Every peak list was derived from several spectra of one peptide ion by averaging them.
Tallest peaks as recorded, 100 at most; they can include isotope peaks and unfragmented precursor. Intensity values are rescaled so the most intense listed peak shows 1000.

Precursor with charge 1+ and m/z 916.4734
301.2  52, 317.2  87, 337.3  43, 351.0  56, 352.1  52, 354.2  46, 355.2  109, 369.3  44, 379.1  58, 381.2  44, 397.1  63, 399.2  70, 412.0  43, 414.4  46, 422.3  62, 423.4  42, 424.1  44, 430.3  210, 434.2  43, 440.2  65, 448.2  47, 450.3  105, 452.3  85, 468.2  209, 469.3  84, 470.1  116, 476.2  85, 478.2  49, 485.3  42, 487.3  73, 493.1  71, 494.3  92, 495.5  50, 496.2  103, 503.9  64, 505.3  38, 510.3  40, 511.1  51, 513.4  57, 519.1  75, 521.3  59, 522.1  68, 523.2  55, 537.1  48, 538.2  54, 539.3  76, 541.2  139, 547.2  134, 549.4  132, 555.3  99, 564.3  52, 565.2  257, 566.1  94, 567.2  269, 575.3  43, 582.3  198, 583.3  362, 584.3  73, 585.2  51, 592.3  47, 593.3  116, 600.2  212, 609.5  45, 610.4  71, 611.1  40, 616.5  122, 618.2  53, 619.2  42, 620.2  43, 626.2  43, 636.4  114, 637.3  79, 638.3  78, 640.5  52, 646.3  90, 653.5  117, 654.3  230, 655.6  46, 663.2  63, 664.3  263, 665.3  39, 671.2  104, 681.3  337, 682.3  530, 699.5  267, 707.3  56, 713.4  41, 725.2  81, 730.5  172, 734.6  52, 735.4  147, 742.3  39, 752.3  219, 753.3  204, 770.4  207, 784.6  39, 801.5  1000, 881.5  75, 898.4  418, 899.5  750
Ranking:
- DANGELVAK (near certain, 99%)
PTMs: none | Order not shown by the fragments: G4-E5, V7-A8
Ions assigned: 317.2 (y3); 430.3 (y4); 582.3 (b6-H2O); 583.3 (b6-NH3); 584.3 (b6-NH3 M+1); 616.5 (y6); 681.3 (b7-H2O); 730.5 (y7); 770.4 (b8); 801.5 (y8); 898.4 (parent-H2O); 899.5 (parent-NH3)

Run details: Source organism: Escherichia coli. The technique used to fragment the peptides was CID. The fragment scans are low resolution (about ±0.5 m/z).